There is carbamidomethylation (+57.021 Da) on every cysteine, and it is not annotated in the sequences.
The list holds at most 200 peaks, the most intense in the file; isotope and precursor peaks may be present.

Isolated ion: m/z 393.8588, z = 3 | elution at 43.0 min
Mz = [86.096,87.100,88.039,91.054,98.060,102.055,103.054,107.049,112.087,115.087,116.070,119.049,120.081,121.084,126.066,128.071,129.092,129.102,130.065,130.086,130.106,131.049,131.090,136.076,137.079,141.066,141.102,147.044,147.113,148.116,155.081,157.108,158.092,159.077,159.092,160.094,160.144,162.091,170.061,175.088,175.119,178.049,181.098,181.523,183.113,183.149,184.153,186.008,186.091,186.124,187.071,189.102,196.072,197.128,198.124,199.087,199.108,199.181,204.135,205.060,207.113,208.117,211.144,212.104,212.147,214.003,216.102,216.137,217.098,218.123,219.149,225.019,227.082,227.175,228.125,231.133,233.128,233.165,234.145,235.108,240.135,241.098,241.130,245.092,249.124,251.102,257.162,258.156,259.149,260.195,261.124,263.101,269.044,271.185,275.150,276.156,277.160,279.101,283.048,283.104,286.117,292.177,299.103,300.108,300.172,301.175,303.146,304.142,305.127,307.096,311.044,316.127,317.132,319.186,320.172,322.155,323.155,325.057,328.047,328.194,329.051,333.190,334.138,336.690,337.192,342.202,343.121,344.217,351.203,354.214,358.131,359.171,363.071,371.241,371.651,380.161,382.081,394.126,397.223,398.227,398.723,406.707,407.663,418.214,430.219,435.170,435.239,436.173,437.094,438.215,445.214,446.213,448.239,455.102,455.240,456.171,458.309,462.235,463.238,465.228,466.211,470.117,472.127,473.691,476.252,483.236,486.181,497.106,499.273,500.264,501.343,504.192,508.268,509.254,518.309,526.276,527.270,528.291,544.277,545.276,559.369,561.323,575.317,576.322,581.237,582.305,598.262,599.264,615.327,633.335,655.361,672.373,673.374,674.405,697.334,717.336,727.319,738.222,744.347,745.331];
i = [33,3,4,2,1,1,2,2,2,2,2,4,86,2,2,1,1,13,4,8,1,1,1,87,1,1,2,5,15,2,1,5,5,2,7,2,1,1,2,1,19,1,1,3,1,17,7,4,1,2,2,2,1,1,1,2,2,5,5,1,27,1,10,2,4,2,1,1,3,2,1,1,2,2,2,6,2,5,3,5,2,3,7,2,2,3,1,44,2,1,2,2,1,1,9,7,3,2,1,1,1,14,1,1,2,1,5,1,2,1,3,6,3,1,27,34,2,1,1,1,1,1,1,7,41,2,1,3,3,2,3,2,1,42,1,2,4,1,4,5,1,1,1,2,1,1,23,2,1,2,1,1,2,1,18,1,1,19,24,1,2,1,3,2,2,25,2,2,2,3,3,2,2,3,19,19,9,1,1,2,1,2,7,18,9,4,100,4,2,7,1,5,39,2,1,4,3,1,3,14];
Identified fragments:
175.119	y(1) +R
322.155	y(2) +M(+15.99)
435.239	y(3) +I
218.123	y(3)^2
582.305	y(4) +F
697.334	y(5) +D
320.172	b(2) +RY
483.236	b(3) +Y
598.262	b(4) +D
745.331	b(5) +F
157.108	y(1)-H2O
158.092	y(1)-NH3
258.156	y(2)-CH4SO
304.142	y(2)-H2O
305.127	y(2)-NH3
371.241	y(3)-CH4SO
418.214	y(3)-NH3
186.124	y(3)-CH4SO^2
518.309	y(4)-CH4SO
633.335	y(5)-CH4SO
303.146	b(2)-NH3
465.228	b(3)-H2O
466.211	b(3)-NH3
581.237	b(4)-NH3
727.319	b(5)-H2O
292.177	a(2)
455.240	a(3)
717.336	a(5)
235.108	internal-DF-CO
263.101	internal-DF
86.096	immonium L/I
88.039	immonium D
112.087	immonium R-NH3
120.081	immonium F
136.076	immonium Y
87.100	immonium L/I iso1
121.084	immonium F iso1
137.079	immonium Y iso1
323.155	y(2) iso1
599.264	b(4) iso1
Peptide candidates:
1) RYYDFIM(+15.99)R	very strong
Mods: oxidation on M7
Molecular formula: C54H78N14O14S
Monoisotopic mass: 1178.5543 Da
Share of listed intensity explained: 53%
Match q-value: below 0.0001
Taxon: Pisum sativum
Observed mass: 1178.555 Da

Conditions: The sample was prepared from Lathyrus oleraceus. Conditions of this sample: material: chloroplast membrane fraction; extract: sucrose gradient membrane fraction, in-gel tryptic digest. The proteins underwent trypsin digestion. The mass spectrometer was Orbitrap Eclipse.